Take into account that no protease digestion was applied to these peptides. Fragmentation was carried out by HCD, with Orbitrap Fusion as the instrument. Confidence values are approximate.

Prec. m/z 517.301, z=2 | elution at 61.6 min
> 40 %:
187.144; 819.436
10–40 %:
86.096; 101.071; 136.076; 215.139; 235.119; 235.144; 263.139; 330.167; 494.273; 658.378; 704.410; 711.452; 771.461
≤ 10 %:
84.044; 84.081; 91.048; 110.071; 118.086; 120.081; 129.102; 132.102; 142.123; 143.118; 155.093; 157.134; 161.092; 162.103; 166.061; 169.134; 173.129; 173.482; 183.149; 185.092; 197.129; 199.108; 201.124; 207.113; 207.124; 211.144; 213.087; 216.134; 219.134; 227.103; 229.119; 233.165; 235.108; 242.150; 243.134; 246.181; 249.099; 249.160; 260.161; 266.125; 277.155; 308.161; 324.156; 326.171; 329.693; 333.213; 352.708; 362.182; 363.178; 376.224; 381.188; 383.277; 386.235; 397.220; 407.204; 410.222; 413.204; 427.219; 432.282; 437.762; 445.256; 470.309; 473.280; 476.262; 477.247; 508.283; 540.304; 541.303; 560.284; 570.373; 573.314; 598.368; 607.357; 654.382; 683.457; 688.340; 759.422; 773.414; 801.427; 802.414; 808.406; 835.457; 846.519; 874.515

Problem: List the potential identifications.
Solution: {"YVLPEVSKV": "confident"}

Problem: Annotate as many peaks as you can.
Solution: 118.09 = y1 | 246.18 = y2 | 333.21 = y3 | 432.28 = y4 | 658.38 = y6 | 329.69 = y6++ | 771.46 = y7 | 386.24 = y7++ | 263.14 = b2 | 376.22 = b3 | 473.28 = b4 | 235.14 = a2 | 84.04 = immonium E-H2O | 84.08 = immonium K-NH3 | 86.10 = immonium L/I | 136.08 = immonium Y
Probable co-eluting peptide: TIDPIPHQL [z=2] - 132.10 = y1 | 215.14 = b2 | 260.16 = y2 | 330.17 = b3 | 397.22 = y3 | 427.22 = b4 | 494.27 = y4 | 540.30 = b5 | 607.36 = y5 | 704.41 = y6 | 819.44 = y7